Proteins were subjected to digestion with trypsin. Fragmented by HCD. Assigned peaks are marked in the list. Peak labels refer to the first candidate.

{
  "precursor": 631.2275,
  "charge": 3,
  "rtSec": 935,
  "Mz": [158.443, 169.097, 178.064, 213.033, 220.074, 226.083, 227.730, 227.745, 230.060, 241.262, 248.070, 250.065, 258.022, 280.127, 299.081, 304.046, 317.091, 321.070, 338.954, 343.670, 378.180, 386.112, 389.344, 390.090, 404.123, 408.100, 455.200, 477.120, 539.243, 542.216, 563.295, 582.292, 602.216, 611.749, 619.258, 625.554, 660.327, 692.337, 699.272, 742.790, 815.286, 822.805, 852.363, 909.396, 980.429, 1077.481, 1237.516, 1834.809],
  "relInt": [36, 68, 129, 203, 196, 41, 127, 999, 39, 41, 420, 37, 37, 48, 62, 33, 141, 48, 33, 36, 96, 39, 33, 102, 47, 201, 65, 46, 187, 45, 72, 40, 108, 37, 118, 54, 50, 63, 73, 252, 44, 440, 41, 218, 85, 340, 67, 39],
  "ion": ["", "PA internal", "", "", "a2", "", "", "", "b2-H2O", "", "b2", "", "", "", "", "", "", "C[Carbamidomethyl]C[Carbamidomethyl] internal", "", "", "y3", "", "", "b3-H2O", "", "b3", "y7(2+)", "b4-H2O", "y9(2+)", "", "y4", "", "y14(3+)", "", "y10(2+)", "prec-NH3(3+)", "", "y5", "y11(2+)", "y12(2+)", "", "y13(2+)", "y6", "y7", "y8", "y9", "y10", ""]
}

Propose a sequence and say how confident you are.
SC[Carbamidomethyl]C[Carbamidomethyl]SC[Carbamidomethyl]C[Carbamidomethyl]PAGC[Carbamidomethyl]EK[Carbamidomethyl]C[Carbamidomethyl]AK 90%